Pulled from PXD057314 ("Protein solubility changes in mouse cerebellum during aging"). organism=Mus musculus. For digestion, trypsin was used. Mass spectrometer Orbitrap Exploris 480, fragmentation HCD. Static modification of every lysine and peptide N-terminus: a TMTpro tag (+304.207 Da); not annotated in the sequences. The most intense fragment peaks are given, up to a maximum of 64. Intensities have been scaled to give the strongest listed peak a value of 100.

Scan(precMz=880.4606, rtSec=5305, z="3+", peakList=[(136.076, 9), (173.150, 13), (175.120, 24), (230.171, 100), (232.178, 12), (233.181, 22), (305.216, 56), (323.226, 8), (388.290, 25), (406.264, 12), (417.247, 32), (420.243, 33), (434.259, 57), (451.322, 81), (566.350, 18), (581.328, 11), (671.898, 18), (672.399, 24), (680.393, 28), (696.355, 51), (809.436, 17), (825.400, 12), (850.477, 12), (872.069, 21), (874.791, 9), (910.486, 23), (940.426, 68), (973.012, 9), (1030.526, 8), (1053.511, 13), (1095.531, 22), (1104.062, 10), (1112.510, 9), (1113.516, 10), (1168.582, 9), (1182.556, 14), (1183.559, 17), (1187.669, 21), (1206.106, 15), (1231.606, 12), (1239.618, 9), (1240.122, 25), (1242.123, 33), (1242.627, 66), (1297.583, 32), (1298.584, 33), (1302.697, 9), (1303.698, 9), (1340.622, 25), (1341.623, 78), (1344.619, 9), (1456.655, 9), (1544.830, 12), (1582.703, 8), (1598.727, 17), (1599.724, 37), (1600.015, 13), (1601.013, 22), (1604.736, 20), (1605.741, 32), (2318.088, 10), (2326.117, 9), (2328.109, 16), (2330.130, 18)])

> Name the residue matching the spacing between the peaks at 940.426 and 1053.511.
Gap of 113.085 observed, consistent with residue mass 113.084 for leucine or isoleucine (L/I).

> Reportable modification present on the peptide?
None to report.

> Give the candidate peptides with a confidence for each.
  EFDEDLEDKTENDK | very high

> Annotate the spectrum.
cleaved tag 305.22
a1 406.26
b1 434.26
y1 451.32
y2 566.35
b2 581.33
y6++ 671.90
y6++ iso1 672.40
y3 680.39
b3 696.36
y4 809.44
b4 825.40
y9++ 850.48
precursor-NH3+++ 874.79
y5 910.49
b5 940.43
b6 1053.51
b7 1182.56
b7 iso1 1183.56
b8 1297.58
b8 iso1 1298.58

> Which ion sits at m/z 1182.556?
The m/z 1182.556 peak is b7, meaning the first 7 residues (EFDEDLE), charge 1+.

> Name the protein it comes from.
Neuronal-specific septin-3 (Septin3, Q9Z1S5), residues 240 to 253.